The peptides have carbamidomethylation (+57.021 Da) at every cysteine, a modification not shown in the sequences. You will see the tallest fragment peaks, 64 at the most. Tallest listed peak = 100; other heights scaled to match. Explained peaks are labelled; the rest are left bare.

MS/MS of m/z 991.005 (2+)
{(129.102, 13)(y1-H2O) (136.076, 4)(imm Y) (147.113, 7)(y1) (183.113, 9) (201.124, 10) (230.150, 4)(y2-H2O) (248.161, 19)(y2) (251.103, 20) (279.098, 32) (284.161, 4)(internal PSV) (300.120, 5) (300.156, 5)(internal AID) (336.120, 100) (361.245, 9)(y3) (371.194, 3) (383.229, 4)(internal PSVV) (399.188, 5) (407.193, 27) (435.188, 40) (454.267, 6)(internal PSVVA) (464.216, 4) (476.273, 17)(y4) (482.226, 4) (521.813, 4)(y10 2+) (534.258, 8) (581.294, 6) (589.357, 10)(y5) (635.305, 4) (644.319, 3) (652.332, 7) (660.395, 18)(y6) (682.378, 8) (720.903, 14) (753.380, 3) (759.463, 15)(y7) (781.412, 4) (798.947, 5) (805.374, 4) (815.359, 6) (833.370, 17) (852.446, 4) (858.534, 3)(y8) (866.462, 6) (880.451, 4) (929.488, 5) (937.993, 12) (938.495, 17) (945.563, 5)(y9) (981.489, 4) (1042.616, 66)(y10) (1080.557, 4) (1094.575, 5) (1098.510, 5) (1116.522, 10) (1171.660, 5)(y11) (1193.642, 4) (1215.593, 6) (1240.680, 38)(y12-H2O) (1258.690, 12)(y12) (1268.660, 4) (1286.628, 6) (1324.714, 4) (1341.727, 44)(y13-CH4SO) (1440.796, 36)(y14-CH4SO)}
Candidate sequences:
1. (+42.01)-DYGVVM(+15.99)SEPSVVAIDITK (0.90)
Modifications: acetylation on the N-terminus and oxidation on M6
Molecular formula: C87H141N19O31S
Theoretical neutral mass: 1979.9762 Da
Share of listed intensity explained: 44%
Backbone bonds with an ion: 12 of 17
Precursor neutral mass: 1979.995 Da
Residues the ladder does not order: D1-M6

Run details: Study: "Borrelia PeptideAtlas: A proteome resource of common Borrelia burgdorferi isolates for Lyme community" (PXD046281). Derived from Borreliella burgdorferi. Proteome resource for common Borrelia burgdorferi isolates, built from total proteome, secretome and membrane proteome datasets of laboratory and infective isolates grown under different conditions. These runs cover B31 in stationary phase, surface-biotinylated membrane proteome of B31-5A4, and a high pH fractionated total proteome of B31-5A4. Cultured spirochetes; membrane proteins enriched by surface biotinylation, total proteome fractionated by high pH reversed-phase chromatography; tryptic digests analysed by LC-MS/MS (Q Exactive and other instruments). Sample conditions: run type: fraction series; strain: B31-5A4; extract: total proteome, high pH reversed-phase fractionation; fraction: fraction 2.